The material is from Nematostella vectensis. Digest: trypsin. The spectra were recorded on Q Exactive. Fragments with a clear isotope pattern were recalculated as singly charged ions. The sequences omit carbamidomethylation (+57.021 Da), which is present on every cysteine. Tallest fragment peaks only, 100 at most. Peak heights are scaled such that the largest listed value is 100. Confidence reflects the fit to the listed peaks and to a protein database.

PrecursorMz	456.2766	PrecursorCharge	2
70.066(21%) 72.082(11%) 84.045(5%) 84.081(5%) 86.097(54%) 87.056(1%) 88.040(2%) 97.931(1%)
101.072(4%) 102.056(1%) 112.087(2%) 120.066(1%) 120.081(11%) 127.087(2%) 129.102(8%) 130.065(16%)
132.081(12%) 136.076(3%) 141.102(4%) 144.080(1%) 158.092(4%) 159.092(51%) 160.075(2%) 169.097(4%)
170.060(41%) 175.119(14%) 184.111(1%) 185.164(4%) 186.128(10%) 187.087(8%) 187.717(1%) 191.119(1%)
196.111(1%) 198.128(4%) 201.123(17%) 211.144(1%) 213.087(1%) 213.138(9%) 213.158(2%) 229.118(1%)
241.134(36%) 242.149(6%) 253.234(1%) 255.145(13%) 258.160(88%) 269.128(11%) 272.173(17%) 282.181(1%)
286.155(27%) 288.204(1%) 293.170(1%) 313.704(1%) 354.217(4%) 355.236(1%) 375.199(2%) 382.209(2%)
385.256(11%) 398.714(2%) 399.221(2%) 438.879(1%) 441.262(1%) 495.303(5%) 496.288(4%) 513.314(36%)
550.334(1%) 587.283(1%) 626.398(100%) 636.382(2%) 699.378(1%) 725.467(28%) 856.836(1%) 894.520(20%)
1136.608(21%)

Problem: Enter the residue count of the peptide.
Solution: Peptide length = 7 residues.

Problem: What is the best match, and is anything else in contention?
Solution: WVIQIPR - 99%

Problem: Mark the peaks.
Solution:
70.066,imm. P
72.082,imm. V
84.045,imm. Q-NH3
86.097,imm. L/I
101.072,imm. Q
112.087,imm. R-NH3
158.092,y1-NH3
159.092,imm. W
175.119,y1
185.164,internal VI-CO
211.144,internal IP
213.158,internal VI
242.149,internal IQ
255.145,y2-NH3
258.160,a2
272.173,y2
286.155,b2
313.704,y5++
355.236,internal IQI
385.256,y3
495.303,y4-H2O
496.288,y4-NH3
513.314,y4
626.398,y5
725.467,y6

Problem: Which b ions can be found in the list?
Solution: b2.